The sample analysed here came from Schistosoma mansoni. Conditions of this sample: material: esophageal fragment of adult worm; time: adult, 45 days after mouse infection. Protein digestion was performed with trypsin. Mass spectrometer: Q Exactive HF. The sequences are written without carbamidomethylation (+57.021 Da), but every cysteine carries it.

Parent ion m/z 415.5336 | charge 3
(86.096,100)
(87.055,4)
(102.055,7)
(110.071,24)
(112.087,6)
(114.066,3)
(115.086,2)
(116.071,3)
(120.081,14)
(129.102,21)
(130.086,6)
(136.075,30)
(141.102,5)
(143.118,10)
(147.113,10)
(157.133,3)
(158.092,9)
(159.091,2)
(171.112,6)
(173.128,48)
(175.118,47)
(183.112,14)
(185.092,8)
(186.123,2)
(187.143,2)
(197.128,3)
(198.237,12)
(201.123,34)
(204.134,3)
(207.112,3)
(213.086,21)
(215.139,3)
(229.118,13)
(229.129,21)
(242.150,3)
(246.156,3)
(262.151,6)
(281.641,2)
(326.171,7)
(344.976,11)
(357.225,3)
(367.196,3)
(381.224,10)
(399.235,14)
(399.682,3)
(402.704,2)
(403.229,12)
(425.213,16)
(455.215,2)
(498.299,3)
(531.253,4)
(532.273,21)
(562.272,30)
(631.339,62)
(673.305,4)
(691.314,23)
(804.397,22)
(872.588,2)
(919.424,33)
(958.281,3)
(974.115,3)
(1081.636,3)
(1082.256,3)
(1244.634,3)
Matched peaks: y_1 +R (175.118); y_2 +S (262.151); y_3 +Y (425.213); y_4 +H (562.272); y_4++ (281.641); y_5 +E (691.314); y_6 +L (804.397); y_6++ (402.704); y_7 +D (919.424); b_2 +LD (229.118); b_3 +P (326.171); y_1-NH3 (158.092); y_5-H2O (673.305); a_2 (201.123); DP-CO internal (185.092); DP internal (213.086); PDLE internal (455.215); Imm-L/I (86.096); Imm-E (102.055); Imm-H (110.071); Imm-R-NH3 (112.087); Imm-Y (136.075)
Best match: LDPDLEHYSR
Estimated confidence: 99%
Elemental formula: C54H81N15O19
Theoretical neutral mass: 1243.5833 Da
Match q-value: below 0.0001
Observed mass: 1243.579 Da
Order not fixed by the main ion series: L1-D2